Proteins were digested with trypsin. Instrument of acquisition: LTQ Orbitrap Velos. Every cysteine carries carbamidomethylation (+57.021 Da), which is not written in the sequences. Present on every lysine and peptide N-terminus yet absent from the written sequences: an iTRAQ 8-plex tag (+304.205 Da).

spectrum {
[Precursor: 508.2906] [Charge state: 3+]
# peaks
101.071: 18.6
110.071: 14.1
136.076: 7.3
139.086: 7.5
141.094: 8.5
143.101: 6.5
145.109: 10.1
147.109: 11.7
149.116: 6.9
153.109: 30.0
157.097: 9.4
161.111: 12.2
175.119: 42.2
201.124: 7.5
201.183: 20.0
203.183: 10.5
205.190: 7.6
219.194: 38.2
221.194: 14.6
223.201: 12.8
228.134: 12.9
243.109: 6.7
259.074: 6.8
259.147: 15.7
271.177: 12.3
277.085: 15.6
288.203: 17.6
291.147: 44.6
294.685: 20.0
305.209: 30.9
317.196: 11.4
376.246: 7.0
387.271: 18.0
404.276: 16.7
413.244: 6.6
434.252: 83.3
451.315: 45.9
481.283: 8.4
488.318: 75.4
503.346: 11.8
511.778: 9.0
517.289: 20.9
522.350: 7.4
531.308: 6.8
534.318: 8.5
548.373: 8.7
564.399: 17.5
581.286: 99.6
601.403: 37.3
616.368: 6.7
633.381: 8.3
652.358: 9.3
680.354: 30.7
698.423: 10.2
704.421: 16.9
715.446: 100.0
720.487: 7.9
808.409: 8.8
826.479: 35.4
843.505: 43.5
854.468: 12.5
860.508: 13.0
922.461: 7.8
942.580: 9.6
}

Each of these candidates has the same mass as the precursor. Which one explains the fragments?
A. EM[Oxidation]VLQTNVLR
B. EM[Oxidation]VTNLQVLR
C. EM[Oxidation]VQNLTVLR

Best fit: C

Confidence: 99%
Fragment ions: Imm-Q (101.071); y(1) (175.119); internal TV (201.124); internal VQ (228.134); internal QN (243.109); y(2)-NH3 (271.177); y(2) (288.203); y(3) (387.271); b(1) (434.252); y(4) (488.318); b(2)-CH4SO (517.289); b(2) (581.286); y(5) (601.403); a(3) (652.358); b(3) (680.354); y(6)-NH3 (698.423); y(6) (715.446); y(7)-NH3 (826.479); y(7) (843.505); b(5) (922.461); y(8) (942.580)